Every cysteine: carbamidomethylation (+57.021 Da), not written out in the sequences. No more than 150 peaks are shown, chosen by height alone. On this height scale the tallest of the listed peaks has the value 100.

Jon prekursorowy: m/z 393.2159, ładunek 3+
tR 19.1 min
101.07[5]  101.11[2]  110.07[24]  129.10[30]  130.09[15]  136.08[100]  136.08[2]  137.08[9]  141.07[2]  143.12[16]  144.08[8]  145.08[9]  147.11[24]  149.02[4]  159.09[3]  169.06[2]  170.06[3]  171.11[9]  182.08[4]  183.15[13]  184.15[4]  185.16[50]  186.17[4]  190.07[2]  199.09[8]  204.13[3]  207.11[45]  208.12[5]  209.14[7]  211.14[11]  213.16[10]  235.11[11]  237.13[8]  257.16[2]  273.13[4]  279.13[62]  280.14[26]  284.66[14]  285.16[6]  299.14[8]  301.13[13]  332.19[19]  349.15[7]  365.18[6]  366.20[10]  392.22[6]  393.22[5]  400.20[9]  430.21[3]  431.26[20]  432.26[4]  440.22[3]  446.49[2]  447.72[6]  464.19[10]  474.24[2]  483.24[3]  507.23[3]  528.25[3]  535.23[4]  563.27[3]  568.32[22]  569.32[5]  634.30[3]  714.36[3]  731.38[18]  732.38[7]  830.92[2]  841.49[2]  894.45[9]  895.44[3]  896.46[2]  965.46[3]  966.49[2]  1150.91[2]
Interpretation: IVAYYHVGQK, probability 99%
Matched intensity: 70%
Backbone bonds with an ion: 7 of 9
Organism: Salmo salar
Observed mass: 1176.626 Da
Ions assigned: 147.11 is y1, 332.19 is y3, 431.26 is y4, 568.32 is y5, 284.66 is y5 2+, 731.38 is y6, 366.20 is y6 2+, 894.45 is y7, 447.72 is y7 2+, 483.24 is y8 2+, 213.16 is b2, 129.10 is y1-H2O, 130.09 is y1-NH3, 257.16 is y2-H2O, 714.36 is y6-NH3, 185.16 is a2, 143.12 is internal VA-CO, 171.11 is internal VA, 207.11 is internal AY-CO, 209.14 is internal HV-CO, 235.11 is internal AY, 237.13 is internal HV, 273.13 is internal YH-CO, 301.13 is internal YH, 400.20 is internal YHV, 464.19 is internal YYH, 535.23 is internal AYYH, 101.07 is immonium Q, 101.11 is immonium K, 110.07 is immonium H, 136.08 is immonium Y, 137.08 is immonium Y iso1, 186.17 is a2 iso1, 208.12 is internal AY-CO iso1, 432.26 is y4 iso1, 569.32 is y5 iso1, 732.38 is y6 iso1

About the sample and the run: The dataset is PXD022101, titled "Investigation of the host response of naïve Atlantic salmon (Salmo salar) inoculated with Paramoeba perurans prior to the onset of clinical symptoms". Species of origin: Salmo salar. Experimental condition: material: blood serum. Proteolysis was carried out with trypsin. For these measurements the instrument was Q Exactive and fragmentation was done by HCD.